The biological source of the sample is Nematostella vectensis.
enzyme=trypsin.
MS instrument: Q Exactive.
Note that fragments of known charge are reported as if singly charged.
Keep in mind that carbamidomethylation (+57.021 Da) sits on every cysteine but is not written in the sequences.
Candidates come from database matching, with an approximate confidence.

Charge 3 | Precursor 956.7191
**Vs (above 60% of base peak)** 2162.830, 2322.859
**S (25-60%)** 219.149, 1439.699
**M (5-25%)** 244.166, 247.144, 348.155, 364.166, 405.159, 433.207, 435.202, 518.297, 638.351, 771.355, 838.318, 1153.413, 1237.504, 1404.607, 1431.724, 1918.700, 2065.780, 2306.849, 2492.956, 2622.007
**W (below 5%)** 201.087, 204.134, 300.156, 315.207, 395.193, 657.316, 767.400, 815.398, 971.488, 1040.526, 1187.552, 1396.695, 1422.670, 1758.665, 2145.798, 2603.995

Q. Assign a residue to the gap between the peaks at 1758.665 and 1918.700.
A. The distance between the peaks is 160.035, which fits the residue mass of cysteine (C) with carbamidomethylation, 160.031.

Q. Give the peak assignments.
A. 204.134 y2+, 219.149 a2+, 247.144 b2+, 300.156 int(EGI), 364.166 y3+, 405.159 int(CPF), 433.207 b4+, 435.202 y4+, 838.318 y7+, 1153.413 y19-NH3++, 1237.504 y11+, 1758.665 y15+, 1918.700 y16+, 2065.780 y17+, 2145.798 y18-NH3+, 2162.830 y18+, 2322.859 y19+, 2492.956 y21+, 2603.995 y22-H2O+, 2622.007 y22+

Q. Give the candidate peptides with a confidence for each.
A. FVEGICPFCNYEDARGDQCDACGK (prob. 99%)